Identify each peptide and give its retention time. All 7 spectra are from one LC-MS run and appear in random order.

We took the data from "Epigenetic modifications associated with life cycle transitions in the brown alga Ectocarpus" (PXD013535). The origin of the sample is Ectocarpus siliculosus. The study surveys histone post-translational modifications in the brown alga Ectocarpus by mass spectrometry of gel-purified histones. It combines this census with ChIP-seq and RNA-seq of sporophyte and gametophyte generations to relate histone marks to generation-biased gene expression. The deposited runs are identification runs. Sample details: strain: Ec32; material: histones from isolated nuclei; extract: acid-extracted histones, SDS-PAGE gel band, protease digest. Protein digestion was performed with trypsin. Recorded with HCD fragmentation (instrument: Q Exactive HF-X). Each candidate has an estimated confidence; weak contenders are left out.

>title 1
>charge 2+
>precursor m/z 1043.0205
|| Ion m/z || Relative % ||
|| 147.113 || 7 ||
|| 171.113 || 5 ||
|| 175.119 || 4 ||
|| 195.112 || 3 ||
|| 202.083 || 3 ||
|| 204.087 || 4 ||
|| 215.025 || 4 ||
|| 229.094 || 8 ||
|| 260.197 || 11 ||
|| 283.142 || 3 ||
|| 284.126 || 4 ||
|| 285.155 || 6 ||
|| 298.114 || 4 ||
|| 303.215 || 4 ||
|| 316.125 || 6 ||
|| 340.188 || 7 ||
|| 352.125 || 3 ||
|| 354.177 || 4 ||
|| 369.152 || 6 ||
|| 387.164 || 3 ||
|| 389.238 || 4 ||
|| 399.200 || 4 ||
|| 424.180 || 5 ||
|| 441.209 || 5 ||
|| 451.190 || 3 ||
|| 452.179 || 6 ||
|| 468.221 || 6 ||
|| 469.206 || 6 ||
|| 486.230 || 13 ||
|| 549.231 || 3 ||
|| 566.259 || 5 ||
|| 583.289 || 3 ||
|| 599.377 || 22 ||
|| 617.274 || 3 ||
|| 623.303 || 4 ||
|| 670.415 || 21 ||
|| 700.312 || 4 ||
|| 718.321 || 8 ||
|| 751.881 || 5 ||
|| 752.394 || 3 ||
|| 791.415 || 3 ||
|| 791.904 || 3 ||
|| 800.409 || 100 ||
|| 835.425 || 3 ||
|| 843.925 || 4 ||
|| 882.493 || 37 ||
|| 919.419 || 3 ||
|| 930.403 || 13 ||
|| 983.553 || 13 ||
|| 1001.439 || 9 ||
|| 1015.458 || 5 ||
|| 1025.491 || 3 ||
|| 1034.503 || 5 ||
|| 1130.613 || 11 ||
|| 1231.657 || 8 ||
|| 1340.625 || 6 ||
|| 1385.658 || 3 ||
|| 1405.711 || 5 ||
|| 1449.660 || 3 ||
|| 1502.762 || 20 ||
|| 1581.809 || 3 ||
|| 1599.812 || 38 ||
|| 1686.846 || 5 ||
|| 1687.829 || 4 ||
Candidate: VANNSPPC[Propionamide]TFTPDAPLELK
Conf.: 0.90
Peaks accounted for:
147.113,y1
260.197,y2
389.238,y3
599.377,y5
670.415,y6
882.493,y8
1130.613,y10
1231.657,y11
1405.711,y12
1502.762,y13
751.881,y13^2
1599.812,y14
800.409,y14^2
1686.846,y15
843.925,y15^2
171.113,b2
285.155,b3
399.200,b4
486.230,b5
583.289,b6
1581.809,y14-H2O
791.904,y14-NH3^2
468.221,b5-H2O
469.206,b5-NH3
566.259,b6-NH3
1034.503,precursor-NH3^2
195.112,PP internal
202.083,NS internal
229.094,NN internal
284.126,PDA internal
298.114,NNS-H2O internal
316.125,NNS internal
340.188,PLE internal
387.164,ANNS internal
617.274,PPC[Propionamide]TF internal
623.303,PDAPLE internal
718.321,PPC[Propionamide]TFT internal
RT: 68.9 min

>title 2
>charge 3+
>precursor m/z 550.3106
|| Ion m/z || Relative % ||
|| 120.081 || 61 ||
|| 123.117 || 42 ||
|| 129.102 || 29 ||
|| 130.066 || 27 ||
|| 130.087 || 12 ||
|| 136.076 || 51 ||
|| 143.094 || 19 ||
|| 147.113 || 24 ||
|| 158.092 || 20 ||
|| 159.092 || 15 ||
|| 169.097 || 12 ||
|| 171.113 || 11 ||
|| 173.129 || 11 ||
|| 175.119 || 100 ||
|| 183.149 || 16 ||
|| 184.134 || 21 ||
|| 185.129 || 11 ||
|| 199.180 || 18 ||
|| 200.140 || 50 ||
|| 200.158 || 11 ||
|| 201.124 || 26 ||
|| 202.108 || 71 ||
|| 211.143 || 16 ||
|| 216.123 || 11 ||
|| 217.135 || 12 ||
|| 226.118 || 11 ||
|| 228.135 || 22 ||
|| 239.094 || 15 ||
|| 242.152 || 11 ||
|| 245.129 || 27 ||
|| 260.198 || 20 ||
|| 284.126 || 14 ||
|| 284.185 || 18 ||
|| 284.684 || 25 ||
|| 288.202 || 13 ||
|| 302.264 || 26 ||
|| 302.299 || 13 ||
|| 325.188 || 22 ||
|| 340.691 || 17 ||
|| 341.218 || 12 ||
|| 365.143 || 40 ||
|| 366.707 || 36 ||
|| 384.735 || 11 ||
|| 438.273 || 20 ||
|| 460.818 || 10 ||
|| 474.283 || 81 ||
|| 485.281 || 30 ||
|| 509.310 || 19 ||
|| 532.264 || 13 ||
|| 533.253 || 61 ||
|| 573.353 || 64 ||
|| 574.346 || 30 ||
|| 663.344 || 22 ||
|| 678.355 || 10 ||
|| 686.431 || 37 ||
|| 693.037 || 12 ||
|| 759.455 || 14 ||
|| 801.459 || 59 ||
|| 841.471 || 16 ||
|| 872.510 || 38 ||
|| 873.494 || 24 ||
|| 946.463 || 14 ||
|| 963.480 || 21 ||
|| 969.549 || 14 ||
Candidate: PLNLANGPADLVWLR
Conf.: 0.99
Peaks accounted for:
175.119,y1
288.202,y2
474.283,y3
573.353,y4
686.431,y5
801.459,y6
872.510,y7
969.549,y8
485.281,y8^2
211.143,b2
325.188,b3
438.273,b4
509.310,b5
963.480,b10
158.092,y1-NH3
663.344,b7-NH3
946.463,b10-NH3
183.149,a2
226.118,GPA internal
284.126,PAD internal
341.218,LNL internal
159.092,W immonium
RT: 88.2 min

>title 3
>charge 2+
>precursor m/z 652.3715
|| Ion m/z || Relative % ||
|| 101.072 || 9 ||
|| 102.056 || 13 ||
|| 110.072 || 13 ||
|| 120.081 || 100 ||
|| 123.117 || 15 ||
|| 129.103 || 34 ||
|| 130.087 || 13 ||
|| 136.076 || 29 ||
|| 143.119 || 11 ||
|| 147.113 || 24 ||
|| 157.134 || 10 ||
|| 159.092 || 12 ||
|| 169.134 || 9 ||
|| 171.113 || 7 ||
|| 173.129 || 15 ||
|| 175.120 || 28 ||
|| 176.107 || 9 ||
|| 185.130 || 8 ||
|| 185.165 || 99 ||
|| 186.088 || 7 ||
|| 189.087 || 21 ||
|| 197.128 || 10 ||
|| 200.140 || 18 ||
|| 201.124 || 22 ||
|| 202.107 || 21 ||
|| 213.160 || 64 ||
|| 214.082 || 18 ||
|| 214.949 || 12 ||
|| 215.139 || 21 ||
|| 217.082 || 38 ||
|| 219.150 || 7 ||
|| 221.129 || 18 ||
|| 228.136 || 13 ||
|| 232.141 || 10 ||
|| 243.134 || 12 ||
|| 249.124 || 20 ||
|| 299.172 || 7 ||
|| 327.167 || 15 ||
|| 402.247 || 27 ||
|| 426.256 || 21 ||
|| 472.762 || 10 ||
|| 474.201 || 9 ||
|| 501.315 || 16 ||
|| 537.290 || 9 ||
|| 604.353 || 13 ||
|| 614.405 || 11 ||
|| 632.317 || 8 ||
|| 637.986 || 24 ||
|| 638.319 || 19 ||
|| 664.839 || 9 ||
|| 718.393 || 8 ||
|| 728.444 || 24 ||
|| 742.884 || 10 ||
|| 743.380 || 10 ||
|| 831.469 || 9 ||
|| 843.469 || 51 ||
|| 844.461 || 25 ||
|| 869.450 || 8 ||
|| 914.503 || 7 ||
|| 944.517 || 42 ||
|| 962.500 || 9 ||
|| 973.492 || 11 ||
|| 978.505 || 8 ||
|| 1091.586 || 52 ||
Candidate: LVFTN[Deamidated]NLVGLGR
Conf.: 0.98
Peaks accounted for:
175.120,y1
232.141,y2
402.247,y4
501.315,y5
614.405,y6
728.444,y7
843.469,y8
944.517,y9
472.762,y9^2
1091.586,y10
213.160,b2
537.290,y10-H2O^2
185.165,a2
143.119,GL-CO internal
171.113,GL internal
189.087,TN[Deamidated]-CO internal
200.140,NL-CO internal
217.082,TN[Deamidated] internal
221.129,FT-CO internal
228.136,NL internal
249.124,FT internal
120.081,F immonium
RT: 76.7 min

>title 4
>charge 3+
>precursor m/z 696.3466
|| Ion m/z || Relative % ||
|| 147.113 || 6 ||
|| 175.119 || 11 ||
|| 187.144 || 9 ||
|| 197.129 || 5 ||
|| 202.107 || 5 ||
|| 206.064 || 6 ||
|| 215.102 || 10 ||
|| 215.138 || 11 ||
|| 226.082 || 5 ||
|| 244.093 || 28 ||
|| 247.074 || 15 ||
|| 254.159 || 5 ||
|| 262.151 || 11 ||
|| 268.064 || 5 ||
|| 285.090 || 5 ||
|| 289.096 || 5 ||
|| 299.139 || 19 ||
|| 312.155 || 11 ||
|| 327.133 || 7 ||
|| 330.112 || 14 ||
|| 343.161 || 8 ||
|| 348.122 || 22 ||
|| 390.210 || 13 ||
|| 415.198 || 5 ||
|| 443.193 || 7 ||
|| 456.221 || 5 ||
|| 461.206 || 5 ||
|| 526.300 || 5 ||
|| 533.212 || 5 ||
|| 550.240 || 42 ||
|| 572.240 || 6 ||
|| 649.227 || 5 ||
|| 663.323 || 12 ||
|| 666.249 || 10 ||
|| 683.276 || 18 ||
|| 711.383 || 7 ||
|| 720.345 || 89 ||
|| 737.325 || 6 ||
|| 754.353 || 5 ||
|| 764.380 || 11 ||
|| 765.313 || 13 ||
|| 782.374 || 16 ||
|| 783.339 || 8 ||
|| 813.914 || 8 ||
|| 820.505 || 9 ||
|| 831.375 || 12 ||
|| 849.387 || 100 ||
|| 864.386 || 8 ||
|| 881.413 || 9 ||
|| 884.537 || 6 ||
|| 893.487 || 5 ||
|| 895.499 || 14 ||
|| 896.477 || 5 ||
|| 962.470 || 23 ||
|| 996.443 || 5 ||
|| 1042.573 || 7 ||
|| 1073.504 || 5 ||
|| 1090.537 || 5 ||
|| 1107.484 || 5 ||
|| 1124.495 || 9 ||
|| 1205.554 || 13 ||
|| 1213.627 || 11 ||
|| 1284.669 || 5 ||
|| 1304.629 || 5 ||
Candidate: MDTLVN[Deamidated]GAAGNFLANAHELK
Conf.: 0.95
Peaks accounted for:
147.113,y1
526.300,y4
711.383,y6
895.499,y8
1042.573,y9
1213.627,y11
1284.669,y12
764.380,y15^2
813.914,y16^2
247.074,b2
348.122,b3
461.206,b4
330.112,b3-H2O
443.193,b4-H2O
RT: 69.5 min

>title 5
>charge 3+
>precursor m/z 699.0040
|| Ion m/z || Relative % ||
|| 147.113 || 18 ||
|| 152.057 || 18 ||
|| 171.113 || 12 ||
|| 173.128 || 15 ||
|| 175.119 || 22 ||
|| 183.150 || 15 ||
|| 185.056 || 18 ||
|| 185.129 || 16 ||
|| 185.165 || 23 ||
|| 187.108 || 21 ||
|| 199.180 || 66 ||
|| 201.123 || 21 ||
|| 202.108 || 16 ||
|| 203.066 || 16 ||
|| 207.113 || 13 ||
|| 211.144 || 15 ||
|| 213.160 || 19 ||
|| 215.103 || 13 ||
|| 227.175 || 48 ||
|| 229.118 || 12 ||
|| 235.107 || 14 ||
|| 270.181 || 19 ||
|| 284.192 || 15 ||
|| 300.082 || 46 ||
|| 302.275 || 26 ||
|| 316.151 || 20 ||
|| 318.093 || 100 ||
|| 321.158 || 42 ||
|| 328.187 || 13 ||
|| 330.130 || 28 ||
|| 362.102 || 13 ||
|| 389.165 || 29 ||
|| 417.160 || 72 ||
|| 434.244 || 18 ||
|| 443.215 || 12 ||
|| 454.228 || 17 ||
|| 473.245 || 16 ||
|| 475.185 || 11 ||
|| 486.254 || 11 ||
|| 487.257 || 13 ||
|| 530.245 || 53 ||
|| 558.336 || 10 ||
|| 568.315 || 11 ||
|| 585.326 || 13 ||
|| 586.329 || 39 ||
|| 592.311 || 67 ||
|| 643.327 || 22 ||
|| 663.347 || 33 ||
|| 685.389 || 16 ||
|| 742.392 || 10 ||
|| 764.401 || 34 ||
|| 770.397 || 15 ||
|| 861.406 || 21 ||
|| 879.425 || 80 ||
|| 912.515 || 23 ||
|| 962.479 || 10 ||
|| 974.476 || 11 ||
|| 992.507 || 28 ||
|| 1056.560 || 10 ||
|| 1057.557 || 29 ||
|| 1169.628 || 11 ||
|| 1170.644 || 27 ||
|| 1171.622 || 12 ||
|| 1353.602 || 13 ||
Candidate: DSDVIIVDDMIDTAGTLC[Propionamide]K
Conf.: 0.90
Peaks accounted for:
147.113,y1
321.158,y2
434.244,y3
592.311,y5
663.347,y6
764.401,y7
879.425,y8
992.507,y9
1353.602,y12
203.066,b2
318.093,b3
417.160,b4
530.245,b5
643.327,b6
742.392,b7
861.406,y8-H2O
185.056,b2-H2O
300.082,b3-H2O
389.165,a4
185.165,VI-CO internal
187.108,DV-CO internal
199.180,II-CO internal
201.123,ID-CO internal
213.160,VI internal
215.103,DV internal
227.175,II internal
229.118,ID internal
328.187,DVI internal
330.130,VDD internal
362.102,DDM internal
443.215,IVDD internal
475.185,DDMI internal
RT: 96.6 min

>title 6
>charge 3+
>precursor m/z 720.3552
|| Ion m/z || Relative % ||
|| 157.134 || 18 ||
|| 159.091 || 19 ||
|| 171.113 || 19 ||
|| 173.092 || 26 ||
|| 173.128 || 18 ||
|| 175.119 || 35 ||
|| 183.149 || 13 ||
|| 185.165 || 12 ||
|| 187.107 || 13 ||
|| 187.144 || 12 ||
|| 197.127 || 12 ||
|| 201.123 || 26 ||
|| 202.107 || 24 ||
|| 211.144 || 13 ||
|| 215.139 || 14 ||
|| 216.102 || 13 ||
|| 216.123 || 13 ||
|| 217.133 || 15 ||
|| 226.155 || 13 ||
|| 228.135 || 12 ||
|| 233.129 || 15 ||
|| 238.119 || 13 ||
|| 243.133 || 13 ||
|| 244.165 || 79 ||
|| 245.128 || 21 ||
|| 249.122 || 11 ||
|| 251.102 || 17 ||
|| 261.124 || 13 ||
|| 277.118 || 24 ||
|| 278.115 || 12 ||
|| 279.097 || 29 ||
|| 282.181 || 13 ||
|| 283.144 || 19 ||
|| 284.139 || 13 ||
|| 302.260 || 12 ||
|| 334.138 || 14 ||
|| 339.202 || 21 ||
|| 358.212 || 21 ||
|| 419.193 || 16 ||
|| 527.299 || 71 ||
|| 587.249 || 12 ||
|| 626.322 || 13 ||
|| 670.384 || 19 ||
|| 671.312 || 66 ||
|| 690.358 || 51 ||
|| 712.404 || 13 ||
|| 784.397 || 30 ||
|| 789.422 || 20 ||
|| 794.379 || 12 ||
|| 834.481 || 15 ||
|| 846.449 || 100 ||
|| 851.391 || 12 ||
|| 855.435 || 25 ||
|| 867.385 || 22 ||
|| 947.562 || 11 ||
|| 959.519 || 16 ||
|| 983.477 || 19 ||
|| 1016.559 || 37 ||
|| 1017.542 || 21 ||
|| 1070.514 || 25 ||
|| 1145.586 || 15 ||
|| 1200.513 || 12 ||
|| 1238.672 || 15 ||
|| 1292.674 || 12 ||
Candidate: YN[Deamidated]APASYVFEGIGVYPWPK
Conf.: 0.95
Peaks accounted for:
244.165,y2
527.299,y4
690.358,y5
789.422,y6
846.449,y7
959.519,y8
1016.559,y9
1145.586,y10
1292.674,y11
279.097,b2
867.385,b8
1200.513,b11
226.155,y2-H2O
587.249,b6-H2O
251.102,a2
228.135,GIG internal
334.138,FEG internal
419.193,PASY internal
159.091,W immonium
RT: 96.2 min

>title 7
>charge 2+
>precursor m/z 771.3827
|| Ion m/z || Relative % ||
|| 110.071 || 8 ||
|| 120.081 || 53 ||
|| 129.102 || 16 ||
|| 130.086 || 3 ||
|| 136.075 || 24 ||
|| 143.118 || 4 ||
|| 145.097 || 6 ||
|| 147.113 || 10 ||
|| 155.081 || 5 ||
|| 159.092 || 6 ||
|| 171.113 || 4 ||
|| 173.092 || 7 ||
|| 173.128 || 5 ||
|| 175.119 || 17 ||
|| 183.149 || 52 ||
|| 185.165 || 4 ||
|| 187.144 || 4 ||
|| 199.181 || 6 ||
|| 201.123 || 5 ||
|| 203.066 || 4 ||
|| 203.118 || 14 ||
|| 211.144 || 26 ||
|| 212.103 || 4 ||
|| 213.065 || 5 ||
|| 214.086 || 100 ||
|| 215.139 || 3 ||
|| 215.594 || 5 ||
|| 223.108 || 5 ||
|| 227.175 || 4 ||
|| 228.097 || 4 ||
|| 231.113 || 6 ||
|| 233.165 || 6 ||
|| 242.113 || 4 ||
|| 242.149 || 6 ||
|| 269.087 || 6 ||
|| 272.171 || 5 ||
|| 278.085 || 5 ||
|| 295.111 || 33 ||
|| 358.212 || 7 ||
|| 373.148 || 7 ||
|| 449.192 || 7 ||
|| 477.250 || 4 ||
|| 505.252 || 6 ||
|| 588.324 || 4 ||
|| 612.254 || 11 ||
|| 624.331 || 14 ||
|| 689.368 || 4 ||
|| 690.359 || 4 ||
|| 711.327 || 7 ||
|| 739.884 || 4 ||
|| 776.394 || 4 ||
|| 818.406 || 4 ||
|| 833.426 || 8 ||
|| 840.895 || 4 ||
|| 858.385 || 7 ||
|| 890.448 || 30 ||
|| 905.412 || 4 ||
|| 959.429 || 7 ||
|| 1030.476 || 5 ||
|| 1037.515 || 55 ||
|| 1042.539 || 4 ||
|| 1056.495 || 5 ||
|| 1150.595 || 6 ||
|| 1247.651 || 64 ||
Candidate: FM[Oxidation]PIFGGSTGGWLR
Conf.: 0.99
Peaks accounted for:
175.119,y1
588.324,y5
689.368,y6
833.426,y8
890.448,y9
1037.515,y10
1150.595,y11
1247.651,y12
624.331,y12^2
295.111,b2
505.252,b4
231.113,b2-CH4SO
477.250,a4
358.212,PIF internal
120.081,F immonium
159.092,W immonium
RT: 79.0 min